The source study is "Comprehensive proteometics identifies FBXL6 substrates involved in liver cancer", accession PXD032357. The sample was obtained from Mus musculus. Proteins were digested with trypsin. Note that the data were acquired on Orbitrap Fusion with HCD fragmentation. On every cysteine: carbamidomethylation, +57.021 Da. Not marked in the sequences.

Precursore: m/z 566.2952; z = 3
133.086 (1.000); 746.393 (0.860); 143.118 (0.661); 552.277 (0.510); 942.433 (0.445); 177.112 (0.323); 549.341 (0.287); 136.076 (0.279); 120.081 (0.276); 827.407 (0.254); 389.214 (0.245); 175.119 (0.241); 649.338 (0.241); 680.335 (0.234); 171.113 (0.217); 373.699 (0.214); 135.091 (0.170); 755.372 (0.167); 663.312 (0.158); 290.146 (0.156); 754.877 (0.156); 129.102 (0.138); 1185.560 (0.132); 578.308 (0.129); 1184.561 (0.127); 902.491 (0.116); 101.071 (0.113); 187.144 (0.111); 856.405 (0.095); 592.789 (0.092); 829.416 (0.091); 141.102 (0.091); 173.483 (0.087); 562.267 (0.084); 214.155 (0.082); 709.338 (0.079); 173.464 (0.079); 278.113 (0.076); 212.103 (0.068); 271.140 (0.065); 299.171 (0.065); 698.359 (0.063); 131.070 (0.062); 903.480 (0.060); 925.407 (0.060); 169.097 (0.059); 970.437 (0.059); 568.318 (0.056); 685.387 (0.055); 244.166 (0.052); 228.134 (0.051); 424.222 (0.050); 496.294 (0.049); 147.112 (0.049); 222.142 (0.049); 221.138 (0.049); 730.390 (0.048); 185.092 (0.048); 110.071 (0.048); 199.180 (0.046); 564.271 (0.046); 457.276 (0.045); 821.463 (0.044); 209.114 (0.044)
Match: AVQTLK[GG]DFQYVDR
Chance of being right: 0.99
Molecular formula: C75H117N21O24 | Precursor mass error: +3.4 ppm | Intensity explained: 46% | Bonds covered: 10 of 12 | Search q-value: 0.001 | Protein match: Epsin-1 (Epn1, Q80VP1) | Position in protein: 102-114 | Observed mass: 1695.864 Da | Cleavage: one end was not made by the enzyme
Matched peaks: 101.07 Q immonium, 120.08 F immonium, 136.08 Y immonium, 143.12 a2, 171.11 b2, 175.12 y1, 228.13 int VQ, 290.15 y2, 299.17 b3, 389.21 y3, 457.28 int TLK[GG], 552.28 y4, 592.79 y8(2+), 663.31 y5-NH3, 680.34 y5, 754.88 y11-H2O(2+), 755.37 y11-NH3(2+), 827.41 y6, 925.41 y7-NH3, 942.43 y7, 1184.56 y8, 1185.56 y8+i